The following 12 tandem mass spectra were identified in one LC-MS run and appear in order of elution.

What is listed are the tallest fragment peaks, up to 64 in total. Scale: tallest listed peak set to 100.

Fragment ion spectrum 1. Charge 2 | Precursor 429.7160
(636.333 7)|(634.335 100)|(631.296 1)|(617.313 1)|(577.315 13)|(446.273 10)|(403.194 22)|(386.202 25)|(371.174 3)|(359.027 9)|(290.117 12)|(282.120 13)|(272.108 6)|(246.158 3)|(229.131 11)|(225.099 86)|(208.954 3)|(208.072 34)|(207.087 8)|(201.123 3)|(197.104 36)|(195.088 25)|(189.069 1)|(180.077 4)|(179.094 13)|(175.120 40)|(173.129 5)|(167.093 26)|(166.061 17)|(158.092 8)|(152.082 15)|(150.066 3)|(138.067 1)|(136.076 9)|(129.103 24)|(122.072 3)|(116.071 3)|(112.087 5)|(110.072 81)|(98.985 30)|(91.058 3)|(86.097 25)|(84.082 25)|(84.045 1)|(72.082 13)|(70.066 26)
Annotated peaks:
175.120 y1 +R
246.158 y2 +A
446.273 y4 +TV
577.315 y5 +M
634.335 y6 +G
386.202 y7²⁺ +H
225.099 b2 +SH
282.120 b3 +G
207.087 b4²⁺ +M
158.092 y1-NH3
229.131 y2-NH3
617.313 y6-NH3
197.104 a2
167.093 int. HG-CO
173.129 int. TV-CO
189.069 int. GM
195.088 int. HG
201.123 int. TV
272.108 int. GMT-H2O
290.117 int. GMT
72.082 Imm-V
110.072 Imm-H
112.087 Imm-R-NH3
Match: SHGMTVAR [near certain]
Chemical formula: C34H59N13O11S; Share of listed intensity explained: 65%

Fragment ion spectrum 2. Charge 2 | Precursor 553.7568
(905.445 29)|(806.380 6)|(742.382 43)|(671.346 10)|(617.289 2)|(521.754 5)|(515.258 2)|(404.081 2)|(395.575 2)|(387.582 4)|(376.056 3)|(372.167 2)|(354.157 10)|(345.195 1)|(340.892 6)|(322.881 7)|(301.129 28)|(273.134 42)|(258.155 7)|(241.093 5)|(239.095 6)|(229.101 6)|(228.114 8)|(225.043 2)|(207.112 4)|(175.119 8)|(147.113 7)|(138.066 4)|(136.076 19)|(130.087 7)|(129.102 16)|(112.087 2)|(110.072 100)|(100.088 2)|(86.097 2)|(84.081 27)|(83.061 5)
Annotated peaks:
175.119 y1 +R
806.380 y7
301.129 b2 +HY
372.167 b3 +A
258.155 y2-CH4SO
515.258 y4-CH4SO
671.346 y6-CH4SO
742.382 y7-CH4SO
905.445 y8-CH4SO
354.157 b3-H2O
273.134 a2
521.754 prec-CH4SO²⁺
110.072 Imm-H
112.087 Imm-R-NH3
136.076 Imm-Y
Match: HYAGVQEM(ox)R [very likely]
Chemical formula: C46H71N15O15S; Share of listed intensity explained: 71%

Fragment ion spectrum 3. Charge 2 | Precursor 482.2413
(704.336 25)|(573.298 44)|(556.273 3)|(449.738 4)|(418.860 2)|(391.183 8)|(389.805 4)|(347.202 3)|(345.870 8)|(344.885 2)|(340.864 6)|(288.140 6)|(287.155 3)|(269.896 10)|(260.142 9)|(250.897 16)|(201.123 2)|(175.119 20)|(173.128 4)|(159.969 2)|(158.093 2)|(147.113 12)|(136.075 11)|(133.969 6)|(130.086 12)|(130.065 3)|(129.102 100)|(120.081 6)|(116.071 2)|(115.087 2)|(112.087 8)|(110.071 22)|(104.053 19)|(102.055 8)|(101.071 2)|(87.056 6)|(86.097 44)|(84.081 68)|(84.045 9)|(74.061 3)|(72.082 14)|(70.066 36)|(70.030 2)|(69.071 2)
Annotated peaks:
175.119 y1 +R
347.202 y3 +TA
573.298 y5 +PE
287.155 y5²⁺
704.336 y6 +M
260.142 b2 +MK
391.183 b3 +M
158.093 y1-NH3
556.273 y5-NH3
70.066 Imm-P
74.061 Imm-T
84.045 Imm-E-H2O
84.081 Imm-K-NH3
102.055 Imm-E
104.053 Imm-M
112.087 Imm-R-NH3
Match: MKMPETAR [very likely]
Chemical formula: C39H70N12O12S2; Share of listed intensity explained: 46%

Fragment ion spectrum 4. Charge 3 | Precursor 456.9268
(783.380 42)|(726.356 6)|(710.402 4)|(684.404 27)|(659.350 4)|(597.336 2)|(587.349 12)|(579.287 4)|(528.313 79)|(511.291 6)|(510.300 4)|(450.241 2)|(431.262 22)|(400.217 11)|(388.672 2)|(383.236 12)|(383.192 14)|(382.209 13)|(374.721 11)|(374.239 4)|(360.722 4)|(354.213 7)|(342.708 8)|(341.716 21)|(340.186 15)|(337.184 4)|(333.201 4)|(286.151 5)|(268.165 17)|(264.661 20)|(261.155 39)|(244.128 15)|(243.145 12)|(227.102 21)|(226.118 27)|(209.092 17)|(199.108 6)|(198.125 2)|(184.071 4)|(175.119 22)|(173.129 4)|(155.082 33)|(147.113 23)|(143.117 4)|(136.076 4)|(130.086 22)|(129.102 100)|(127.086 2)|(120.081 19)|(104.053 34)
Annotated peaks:
147.113 y1 +K
261.155 y2 +N
374.239 y3 +L
431.262 y4 +G
528.313 y5 +P
264.661 y5²⁺
659.350 y6 +M
243.145 b2 +NK
597.336 b5 +KPE
129.102 y1-H2O
130.086 y1-NH3
244.128 y2-NH3
511.291 y5-NH3
226.118 b2-NH3
354.213 b3-NH3
268.165 int. PGL
340.186 int. PEI
382.209 int. PGLN
104.053 Imm-M
Match: NKKPEIMPGLNK [near certain]
Chemical formula: C60H105N17O17S; Share of listed intensity explained: 58%

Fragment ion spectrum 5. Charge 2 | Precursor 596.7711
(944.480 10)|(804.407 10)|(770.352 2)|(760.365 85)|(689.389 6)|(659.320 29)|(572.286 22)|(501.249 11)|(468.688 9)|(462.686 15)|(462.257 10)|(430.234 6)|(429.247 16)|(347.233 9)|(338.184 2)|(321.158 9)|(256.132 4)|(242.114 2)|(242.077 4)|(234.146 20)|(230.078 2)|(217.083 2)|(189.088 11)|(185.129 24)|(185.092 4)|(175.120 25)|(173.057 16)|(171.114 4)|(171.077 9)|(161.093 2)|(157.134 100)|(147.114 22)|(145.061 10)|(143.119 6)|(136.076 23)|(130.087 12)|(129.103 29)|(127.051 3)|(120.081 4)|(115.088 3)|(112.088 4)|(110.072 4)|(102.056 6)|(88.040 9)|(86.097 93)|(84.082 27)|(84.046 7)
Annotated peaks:
147.114 y1 +K
234.146 y2 +S
347.233 y3 +L
462.257 y4 +D
689.389 y6 +NL
804.407 y7 +D
173.057 b2 +DG
129.103 y1-H2O
130.087 y1-NH3
242.077 b3-H2O
88.040 a1
145.061 a2
84.046 Imm-E-H2O
84.082 Imm-K-NH3
86.097 Imm-L/I
102.056 Imm-E
Match: DGSEDNLDLSK [near certain]
Chemical formula: C47H77N13O23; Share of listed intensity explained: 39%

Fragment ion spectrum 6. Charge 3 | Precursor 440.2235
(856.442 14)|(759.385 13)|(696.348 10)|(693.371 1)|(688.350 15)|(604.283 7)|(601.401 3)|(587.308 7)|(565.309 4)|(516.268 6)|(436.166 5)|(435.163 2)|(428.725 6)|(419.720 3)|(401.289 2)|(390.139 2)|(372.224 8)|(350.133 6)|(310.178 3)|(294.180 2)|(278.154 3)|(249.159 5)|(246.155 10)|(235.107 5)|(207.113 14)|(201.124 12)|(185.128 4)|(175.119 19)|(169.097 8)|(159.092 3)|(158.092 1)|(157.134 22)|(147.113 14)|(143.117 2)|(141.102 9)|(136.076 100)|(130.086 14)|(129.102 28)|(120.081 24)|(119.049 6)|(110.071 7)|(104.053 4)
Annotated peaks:
175.119 y1 +R
516.268 y4 +GHF
587.308 y5 +A
688.350 y6 +T
759.385 y7 +A
856.442 y8 +P
428.725 y8²⁺
235.107 b2 +YA
350.133 b3 +D
158.092 y1-NH3
419.720 y8-H2O²⁺
207.113 a2
141.102 int. PA-CO
169.097 int. PA
110.071 Imm-H
120.081 Imm-F
136.076 Imm-Y
Match: YADIPATAGHFR [near certain]
Chemical formula: C60H87N17O17; Share of listed intensity explained: 59%

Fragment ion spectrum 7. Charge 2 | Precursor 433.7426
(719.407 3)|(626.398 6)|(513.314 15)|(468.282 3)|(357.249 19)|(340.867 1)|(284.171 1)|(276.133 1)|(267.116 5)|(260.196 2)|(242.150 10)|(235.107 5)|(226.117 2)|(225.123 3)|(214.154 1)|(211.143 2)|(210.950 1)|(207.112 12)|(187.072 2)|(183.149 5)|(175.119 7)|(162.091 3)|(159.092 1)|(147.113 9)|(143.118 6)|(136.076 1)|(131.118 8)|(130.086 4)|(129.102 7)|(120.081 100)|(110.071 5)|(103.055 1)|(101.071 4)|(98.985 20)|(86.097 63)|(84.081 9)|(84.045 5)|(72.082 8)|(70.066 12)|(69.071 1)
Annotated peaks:
147.113 y1 +K
260.196 y2 +L
357.249 y3 +P
719.407 y6 +SFQ
235.107 b2 +FS
129.102 y1-H2O
130.086 y1-NH3
468.282 y4-NH3
207.112 a2
183.149 int. PL-CO
211.143 int. PL
226.117 int. QP
276.133 int. FQ
70.066 Imm-P
84.045 Imm-Q-NH3
84.081 Imm-K-NH3
86.097 Imm-L/I
101.071 Imm-Q
120.081 Imm-F
Match: FSFQPLK [very likely]
Chemical formula: C43H63N9O10; Share of listed intensity explained: 72%

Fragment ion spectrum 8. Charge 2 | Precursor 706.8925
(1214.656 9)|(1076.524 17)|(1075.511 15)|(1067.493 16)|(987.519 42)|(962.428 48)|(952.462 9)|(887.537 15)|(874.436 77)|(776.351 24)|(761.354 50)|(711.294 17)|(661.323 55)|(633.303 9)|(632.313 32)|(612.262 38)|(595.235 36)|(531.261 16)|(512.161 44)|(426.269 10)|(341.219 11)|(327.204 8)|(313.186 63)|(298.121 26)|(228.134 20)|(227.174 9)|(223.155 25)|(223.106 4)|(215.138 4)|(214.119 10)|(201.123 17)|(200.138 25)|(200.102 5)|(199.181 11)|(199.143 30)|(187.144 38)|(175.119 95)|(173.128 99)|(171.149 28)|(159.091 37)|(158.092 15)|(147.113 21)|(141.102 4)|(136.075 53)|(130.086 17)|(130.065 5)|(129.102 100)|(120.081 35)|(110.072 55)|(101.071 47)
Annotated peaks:
175.119 y1 +R
531.261 y6
632.313 y7 +T
761.354 y8 +E
874.436 y9 +L
987.519 y10 +L
1214.656 y12 +NL
199.143 b2 +VV
313.186 b3 +N
426.269 b4 +L
158.092 y1-NH3
171.149 a2
327.204 int. VNL
341.219 int. NLL
Match: VVNLLLETGGGANR [very likely]
Chemical formula: C60H105N19O20; Share of listed intensity explained: 33%

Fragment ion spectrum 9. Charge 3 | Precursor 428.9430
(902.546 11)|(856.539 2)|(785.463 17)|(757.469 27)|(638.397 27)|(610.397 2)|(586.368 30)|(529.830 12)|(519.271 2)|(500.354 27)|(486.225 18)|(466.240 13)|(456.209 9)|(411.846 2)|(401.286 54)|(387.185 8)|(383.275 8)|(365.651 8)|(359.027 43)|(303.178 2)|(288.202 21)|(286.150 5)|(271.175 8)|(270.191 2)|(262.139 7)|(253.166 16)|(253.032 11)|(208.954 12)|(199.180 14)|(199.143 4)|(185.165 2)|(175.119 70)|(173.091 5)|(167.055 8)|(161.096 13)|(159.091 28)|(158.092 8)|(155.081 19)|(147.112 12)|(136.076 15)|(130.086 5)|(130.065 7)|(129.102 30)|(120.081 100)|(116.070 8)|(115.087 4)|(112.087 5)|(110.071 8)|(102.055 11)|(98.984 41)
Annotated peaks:
175.119 y1 +R
288.202 y2 +I
401.286 y3 +I
500.354 y4 +V
902.546 y8
529.830 y9²⁺ +R
586.368 y10²⁺ +L
383.275 b3 +ILR
638.397 b6 +PTG
785.463 b7 +F
158.092 y1-NH3
270.191 y2-H2O
271.175 y2-NH3
199.180 a2
757.469 a7
112.087 Imm-R-NH3
120.081 Imm-F
Match: ILRPTGFVIIR [near certain]
Chemical formula: C61H105N17O13; Share of listed intensity explained: 54%; From protein: Probable methyltransferase PMT8 (At1g04430, Q940J9)

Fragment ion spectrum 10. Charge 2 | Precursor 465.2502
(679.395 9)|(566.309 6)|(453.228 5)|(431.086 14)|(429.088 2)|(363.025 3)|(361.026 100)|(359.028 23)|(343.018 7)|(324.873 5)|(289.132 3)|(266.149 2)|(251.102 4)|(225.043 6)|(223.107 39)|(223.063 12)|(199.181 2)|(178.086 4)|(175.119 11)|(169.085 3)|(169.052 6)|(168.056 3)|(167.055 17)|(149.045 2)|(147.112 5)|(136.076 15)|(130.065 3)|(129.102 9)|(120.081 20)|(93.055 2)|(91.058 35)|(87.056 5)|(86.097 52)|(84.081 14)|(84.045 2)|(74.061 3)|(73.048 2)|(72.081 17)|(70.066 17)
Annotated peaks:
175.119 y1 +R
453.228 y3 +FM
566.309 y4 +I
679.395 y5 +L
251.102 b2 +SY
289.132 y2-NH3
223.107 a2
86.097 Imm-L/I
120.081 Imm-F
136.076 Imm-Y
Match: SYLIFMR [near certain]
Chemical formula: C44H68N10O10S; Share of listed intensity explained: 34%

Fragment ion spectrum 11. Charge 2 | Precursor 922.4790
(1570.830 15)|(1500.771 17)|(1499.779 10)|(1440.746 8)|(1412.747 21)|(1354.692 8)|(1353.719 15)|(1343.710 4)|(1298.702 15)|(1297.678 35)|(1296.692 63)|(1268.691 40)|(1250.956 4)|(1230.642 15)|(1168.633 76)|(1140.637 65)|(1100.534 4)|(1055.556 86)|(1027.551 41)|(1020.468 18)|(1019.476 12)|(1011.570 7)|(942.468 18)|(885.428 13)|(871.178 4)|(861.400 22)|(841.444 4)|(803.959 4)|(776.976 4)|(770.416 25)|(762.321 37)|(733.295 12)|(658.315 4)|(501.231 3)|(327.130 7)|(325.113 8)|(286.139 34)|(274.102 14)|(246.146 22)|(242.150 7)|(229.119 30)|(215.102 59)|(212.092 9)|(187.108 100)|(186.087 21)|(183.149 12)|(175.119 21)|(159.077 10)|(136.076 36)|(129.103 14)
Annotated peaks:
246.146 y2 +NL
1230.642 y12
1343.710 y13 +I
215.102 b2 +DV
286.139 b3 +A
501.231 b5 +SQ
770.416 b7 +IR
885.428 b8 +D
942.468 b9 +G
1055.556 b10 +L
1168.633 b11 +L
1296.692 b12 +Q
1353.719 b13 +G
1440.746 b14 +S
229.119 y2-NH3
658.315 y7-H2O
187.108 a2
1027.551 a10
1140.637 a11
1268.691 a12
1412.747 a14
159.077 int. AS
186.087 int. QG
242.150 int. QI
Match: DVASQIRDGLLQGSSANL [near certain]
Chemical formula: C76H130N24O29; Share of listed intensity explained: 69%

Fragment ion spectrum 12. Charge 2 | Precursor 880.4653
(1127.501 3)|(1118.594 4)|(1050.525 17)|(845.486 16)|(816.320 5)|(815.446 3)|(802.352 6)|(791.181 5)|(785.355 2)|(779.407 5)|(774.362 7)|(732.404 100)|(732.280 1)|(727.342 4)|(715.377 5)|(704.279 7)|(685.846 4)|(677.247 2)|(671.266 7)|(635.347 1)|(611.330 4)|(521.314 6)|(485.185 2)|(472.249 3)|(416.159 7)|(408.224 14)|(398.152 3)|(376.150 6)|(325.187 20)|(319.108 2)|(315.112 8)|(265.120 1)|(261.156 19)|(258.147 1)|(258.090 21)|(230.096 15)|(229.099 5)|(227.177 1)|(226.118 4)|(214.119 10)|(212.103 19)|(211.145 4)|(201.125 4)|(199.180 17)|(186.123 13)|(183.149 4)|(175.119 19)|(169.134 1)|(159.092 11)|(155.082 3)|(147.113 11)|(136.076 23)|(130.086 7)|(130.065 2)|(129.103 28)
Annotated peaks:
147.113 y1 +K
261.156 y2 +N
408.224 y3 +F
521.314 y4 +L
635.347 y5 +N
732.404 y6 +P
845.486 y7 +I
1118.594 y9 +SW
227.177 b2 +IL
129.103 y1-H2O
130.086 y1-NH3
715.377 y6-NH3
199.180 a2
183.149 int. LP-CO
211.145 int. LP
212.103 int. PN
230.096 int. PC(cam)-CO
258.090 int. PC(cam)
315.112 int. PC(cam)G
319.108 int. C(cam)GT
325.187 int. IPN
416.159 int. PC(cam)GT
159.092 Imm-W
Match: ILPC(cam)GTSWIPNLFNK [near certain]
Chemical formula: C82H126N20O21S; Share of listed intensity explained: 65%

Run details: The biological source of the sample is Arabidopsis thaliana. The sample: strain: Col-0; material: roots; treatment: naphthyl acetic acid; dose: 5 µM; time: 3 days after treatment (17 days growth); medium: 0.3x Murashige and Skoog, 1% sucrose, liquid; extract: anti-GFP co-immunoprecipitation of crosslinked microsomes. Cleavage enzyme: trypsin. The peptides were measured on Q Exactive.